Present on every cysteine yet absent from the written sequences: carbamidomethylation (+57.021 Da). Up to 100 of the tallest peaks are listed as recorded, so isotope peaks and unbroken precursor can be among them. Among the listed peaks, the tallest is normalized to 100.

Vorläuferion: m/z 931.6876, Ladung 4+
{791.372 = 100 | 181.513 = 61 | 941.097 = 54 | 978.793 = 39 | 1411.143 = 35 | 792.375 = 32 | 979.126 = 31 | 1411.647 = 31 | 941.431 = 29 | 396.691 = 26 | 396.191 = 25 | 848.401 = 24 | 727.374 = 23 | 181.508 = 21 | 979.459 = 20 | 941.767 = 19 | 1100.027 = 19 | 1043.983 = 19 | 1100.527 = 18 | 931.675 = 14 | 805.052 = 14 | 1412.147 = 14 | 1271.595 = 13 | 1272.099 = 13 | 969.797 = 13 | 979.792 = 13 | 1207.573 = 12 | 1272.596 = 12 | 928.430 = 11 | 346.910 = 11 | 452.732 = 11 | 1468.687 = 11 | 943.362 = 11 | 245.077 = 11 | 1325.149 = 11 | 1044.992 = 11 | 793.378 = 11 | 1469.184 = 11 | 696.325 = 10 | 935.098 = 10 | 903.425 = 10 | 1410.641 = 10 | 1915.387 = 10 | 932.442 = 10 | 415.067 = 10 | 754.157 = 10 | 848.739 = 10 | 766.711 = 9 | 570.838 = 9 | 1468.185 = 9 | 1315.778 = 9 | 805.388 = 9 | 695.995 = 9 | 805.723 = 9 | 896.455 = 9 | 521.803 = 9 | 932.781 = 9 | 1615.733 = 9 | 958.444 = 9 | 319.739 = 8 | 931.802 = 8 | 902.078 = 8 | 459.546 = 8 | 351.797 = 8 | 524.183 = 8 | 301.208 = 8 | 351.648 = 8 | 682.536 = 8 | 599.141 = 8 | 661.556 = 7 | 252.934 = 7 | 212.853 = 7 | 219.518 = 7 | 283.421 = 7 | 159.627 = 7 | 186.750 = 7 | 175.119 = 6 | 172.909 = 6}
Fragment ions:
  175.119 y1
  791.372 y7
  396.191 y7++
  452.732 y8++
  848.401 y15++
  1043.983 y18++
  695.995 b18+++
  1100.027 b19++
  766.711 b20+++
  805.052 b21+++
  1271.595 b22++
  1410.641 b24++
  727.374 y7-CH4SO
  896.455 b8-NH3
  696.325 b18+++ iso1
  792.375 y7 iso1
  793.378 y7 iso2
  805.388 b21+++ iso1
  805.723 b21+++ iso2
  1100.527 b19++ iso1
  1272.099 b22++ iso1
  1272.596 b22++ iso2
Candidates, best first:
- EAEKRLDAACNEIHDLYGLVDEYDIPVSAM(+15.99)DR 0.90
Mods: oxidation on M30
Elemental formula: C158H247N43O57S2
Calculated mass: 3722.7192 Da
Matched intensity: 34%
Bonds covered: 10 of 31
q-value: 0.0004
Source protein: AAA+ ATPase domain-containing protein (CHLRE_14g627576v5, A0A2K3CYE9)
Protein positions: 805-836
Organism: Chlamydomonas reinhardtii
Neutral mass: 3722.721 Da

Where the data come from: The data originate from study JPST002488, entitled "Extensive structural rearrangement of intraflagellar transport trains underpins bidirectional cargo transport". Species of origin: Chlamydomonas reinhardtii. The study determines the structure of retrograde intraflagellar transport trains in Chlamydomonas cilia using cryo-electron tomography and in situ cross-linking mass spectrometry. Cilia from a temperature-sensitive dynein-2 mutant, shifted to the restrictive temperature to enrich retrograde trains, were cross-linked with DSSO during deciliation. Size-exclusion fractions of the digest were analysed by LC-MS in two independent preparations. Conditions of this sample: strain: CC-4422 (dhc1b-3, mt+); genotype: dhc1b-3 temperature-sensitive dynein-2 heavy chain mutant; material: cilia; treatment: 34 °C for 10 hours, in situ DSSO cross-linking; medium: Tris-acetate-phosphate (TAP); extract: DSSO cross-linked peptides, size exclusion chromatography fraction; fraction: SEC A4. Cleaved with trypsin. The spectra were recorded on Orbitrap Eclipse.